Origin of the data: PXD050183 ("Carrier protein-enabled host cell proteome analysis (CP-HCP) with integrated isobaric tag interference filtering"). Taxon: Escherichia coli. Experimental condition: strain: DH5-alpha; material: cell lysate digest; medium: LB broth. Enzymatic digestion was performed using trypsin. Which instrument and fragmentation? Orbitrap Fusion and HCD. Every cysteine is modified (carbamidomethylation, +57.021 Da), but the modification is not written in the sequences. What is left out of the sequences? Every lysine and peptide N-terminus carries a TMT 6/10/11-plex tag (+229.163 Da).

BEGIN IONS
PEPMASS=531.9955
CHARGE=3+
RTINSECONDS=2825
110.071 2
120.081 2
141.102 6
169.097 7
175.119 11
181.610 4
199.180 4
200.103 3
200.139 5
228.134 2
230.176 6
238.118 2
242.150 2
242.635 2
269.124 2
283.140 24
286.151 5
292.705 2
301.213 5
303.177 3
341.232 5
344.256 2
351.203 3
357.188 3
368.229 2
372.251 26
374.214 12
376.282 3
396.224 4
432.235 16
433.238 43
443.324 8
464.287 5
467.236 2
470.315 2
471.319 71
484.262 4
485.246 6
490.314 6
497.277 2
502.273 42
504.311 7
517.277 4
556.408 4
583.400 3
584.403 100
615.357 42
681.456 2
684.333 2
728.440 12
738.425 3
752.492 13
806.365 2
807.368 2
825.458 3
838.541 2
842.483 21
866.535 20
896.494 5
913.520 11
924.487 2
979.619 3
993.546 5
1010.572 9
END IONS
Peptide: AAVLPANLIQAQR
Est. probability: 99%
Molecular formula: C68[13C]4H125N20[15N]O19
Theoretical neutral mass: 1592.9565 Da
Error: +5.1 ppm
Explained intensity: 60%
Cleavages seen: 9 of 12
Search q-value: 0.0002
Protein's organism: Escherichia coli
Measured neutral mass: 1592.965 Da
Residues the ladder does not order: A1-L4
Fragment ions:
internal PA-CO 141.102
internal PA 169.097
y1 175.119
internal QA 200.103
internal NL-CO 200.139
internal NL 228.134
internal IQ 242.150
internal PAN 283.140
y2-NH3 286.151
y2 303.177
y3-NH3 357.188
y3 374.214
internal LPAN 396.224
y4-H2O 484.262
y4-NH3 485.246
y9-NH3++ 497.277
y4 502.273
b4 584.403
y5 615.357
b5 681.456
y6 728.440
b6 752.492
y7-NH3 825.458
y7 842.483
b7 866.535
y8-NH3 896.494
y8 913.520
b8 979.619
y9-NH3 993.546
y9 1010.572